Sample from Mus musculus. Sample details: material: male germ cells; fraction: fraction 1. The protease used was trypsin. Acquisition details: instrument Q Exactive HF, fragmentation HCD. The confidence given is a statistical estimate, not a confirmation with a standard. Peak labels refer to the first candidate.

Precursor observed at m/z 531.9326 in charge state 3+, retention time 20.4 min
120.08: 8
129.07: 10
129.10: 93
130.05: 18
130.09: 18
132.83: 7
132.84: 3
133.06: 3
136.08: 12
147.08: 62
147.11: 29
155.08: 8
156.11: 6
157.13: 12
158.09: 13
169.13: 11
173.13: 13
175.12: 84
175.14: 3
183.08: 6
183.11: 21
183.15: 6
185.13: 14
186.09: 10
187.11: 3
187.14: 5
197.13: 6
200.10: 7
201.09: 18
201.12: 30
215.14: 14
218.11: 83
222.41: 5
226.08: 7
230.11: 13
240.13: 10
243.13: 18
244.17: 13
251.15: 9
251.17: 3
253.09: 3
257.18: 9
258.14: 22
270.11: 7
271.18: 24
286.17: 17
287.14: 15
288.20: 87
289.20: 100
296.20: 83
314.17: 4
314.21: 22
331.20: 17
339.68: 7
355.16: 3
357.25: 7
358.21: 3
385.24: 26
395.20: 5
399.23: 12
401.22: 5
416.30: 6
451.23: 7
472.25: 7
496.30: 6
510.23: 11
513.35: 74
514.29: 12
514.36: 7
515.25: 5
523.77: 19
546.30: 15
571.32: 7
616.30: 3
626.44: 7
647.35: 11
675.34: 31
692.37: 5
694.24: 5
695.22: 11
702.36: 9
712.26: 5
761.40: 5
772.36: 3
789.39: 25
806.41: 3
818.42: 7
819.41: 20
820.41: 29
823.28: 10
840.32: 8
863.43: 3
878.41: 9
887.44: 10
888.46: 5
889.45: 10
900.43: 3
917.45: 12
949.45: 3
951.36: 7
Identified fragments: 158.09 -> y1-17, 175.12 -> y1, 226.08 -> b2-18, 257.18 -> y4^2, 416.30 -> y3, 513.35 -> y4, 626.44 -> y5, 694.24 -> b6-18, 695.22 -> b6-17, 712.26 -> b6, 823.28 -> b7-17, 840.32 -> b7, 951.36 -> b8-17
Potential peptides:
1) QDEHSDQQLPLKR, probability 98%
Mods: none
Elemental formula: C66H108N22O24
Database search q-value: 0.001
Protein: Protein ELYS (Ahctf1, Q8CJF7)
Residues: 1907-1919
Protein's organism: Mus musculus